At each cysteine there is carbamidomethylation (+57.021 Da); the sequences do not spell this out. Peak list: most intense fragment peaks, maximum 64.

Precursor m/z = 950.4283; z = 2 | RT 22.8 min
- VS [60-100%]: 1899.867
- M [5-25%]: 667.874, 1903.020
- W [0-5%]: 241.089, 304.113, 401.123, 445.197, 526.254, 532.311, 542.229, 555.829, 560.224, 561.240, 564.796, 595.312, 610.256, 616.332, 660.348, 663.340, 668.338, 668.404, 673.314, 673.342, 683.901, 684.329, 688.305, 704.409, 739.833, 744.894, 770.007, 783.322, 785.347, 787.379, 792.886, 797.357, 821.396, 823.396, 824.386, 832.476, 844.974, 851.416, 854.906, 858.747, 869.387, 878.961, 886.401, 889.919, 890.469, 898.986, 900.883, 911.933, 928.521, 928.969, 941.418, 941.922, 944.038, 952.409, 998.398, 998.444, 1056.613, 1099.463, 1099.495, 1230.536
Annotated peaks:
  998.444 y7
  1099.495 y8
  445.197 b4
  560.224 b5
  673.314 b6
  941.418 precursor-H2O^2+
  941.922 precursor-NH3^2+
  1899.867 precursor
Candidate: VSEEDIQTCEERYNK
Confidence: good, 90%
Modifications: only the fixed ones
Precursor mass error: +5.5 ppm
Share of listed intensity explained: 51%
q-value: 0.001
Measured neutral mass: 1898.842 Da

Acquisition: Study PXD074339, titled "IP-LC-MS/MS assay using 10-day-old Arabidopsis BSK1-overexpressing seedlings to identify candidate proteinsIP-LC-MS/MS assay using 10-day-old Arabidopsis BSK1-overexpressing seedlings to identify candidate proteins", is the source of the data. The sample analysed here came from Arabidopsis thaliana. Seedling proteins extracted in sucrose/Tris buffer, anti-GFP magnetic bead immunoprecipitation, DTT reduction, iodoacetamide alkylation, trypsin digestion; Easy-nLC 1200 coupled to timsTOF Pro LC-MS/MS. Experimental condition: material: seedlings; time: 10 days; extract: anti-GFP immunoprecipitation. Cleavage enzyme: trypsin. Fragmentation was carried out by CID, with timsTOF Pro as the instrument.